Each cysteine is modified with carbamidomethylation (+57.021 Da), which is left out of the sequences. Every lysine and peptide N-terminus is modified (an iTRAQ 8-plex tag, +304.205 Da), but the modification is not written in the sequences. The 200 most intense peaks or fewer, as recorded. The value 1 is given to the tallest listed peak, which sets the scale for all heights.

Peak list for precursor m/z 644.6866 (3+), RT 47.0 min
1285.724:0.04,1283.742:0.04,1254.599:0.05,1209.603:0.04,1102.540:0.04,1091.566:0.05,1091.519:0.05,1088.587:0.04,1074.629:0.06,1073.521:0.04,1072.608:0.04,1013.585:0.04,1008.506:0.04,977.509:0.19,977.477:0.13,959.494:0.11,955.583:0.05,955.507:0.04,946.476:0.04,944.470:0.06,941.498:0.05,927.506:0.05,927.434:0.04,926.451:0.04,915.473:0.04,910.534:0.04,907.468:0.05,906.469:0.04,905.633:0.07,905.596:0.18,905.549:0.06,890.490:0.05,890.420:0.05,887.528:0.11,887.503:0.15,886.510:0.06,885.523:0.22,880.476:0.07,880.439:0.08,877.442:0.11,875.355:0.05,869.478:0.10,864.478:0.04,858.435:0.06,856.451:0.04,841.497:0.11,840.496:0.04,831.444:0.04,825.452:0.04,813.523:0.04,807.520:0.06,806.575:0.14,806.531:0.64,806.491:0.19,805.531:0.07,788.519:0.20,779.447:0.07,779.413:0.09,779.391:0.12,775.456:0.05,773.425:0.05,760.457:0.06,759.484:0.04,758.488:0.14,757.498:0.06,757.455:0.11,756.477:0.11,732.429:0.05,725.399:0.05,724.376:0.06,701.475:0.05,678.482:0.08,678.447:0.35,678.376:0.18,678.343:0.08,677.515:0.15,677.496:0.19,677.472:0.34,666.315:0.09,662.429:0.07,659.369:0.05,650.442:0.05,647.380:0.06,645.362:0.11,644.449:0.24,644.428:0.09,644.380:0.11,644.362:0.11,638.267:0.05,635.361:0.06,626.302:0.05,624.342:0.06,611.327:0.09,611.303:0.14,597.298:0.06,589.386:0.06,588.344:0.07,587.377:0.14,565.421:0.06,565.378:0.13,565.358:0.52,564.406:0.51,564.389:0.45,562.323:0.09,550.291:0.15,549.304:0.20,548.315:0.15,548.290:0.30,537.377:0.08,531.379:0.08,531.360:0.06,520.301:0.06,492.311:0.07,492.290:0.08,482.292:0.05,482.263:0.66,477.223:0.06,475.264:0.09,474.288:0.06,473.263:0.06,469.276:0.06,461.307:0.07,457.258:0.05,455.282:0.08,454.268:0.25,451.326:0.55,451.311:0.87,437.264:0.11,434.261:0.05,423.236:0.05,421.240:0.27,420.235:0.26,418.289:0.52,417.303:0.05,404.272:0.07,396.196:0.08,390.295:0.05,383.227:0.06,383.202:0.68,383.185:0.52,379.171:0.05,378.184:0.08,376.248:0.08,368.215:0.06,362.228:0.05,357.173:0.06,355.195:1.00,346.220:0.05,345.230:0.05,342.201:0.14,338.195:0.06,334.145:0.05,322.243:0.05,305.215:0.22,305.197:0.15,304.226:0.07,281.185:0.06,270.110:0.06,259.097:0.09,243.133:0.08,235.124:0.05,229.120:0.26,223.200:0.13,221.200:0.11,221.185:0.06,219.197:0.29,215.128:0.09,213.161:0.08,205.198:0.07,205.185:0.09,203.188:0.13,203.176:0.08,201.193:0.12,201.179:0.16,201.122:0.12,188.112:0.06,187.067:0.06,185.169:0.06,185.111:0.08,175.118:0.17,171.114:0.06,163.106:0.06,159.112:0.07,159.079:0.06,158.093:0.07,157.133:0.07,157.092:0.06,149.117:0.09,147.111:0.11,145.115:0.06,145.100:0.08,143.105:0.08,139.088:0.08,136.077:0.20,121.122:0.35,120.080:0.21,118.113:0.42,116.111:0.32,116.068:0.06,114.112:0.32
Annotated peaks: 114.112 -> tag reporter | 116.111 -> tag reporter | 118.113 -> tag reporter | 121.122 -> tag reporter | 136.077 -> Imm-Y | 158.093 -> y_1-NH3 | 175.118 -> y_1 | 390.295 -> a_1 | 418.289 -> b_1 | 475.264 -> y_4-NH3 | 492.290 -> y_4 | 537.377 -> a_2 | 565.358 -> b_2 | 650.442 -> a_3 | 678.343 -> y_6 | 678.447 -> b_3 | 779.413 -> y_7 | 841.497 -> b_4 | 880.439 -> y_8 | 959.494 -> y_9-H2O | 977.509 -> y_9 | 1073.521 -> y_10-H2O | 1091.519 -> y_10 | 1254.599 -> y_11
Match: LFIYNPTTGEFLGR, very likely, 90%
Molecular formula: C84[13C]7H138N21[15N]O24
Calculated monoisotopic mass: 1931.0460 Da
Backbone bonds with an ion: 10 of 13
Taxon: Felis catus
Neutral mass: 1931.038 Da
Residues the ladder does not order: G9-E10, F11-G13

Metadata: Sample: Felis catus. Experimental condition: time: 7 days post-infection. The protein sample was treated with trypsin for digestion. Spectrometer: TripleTOF 5600.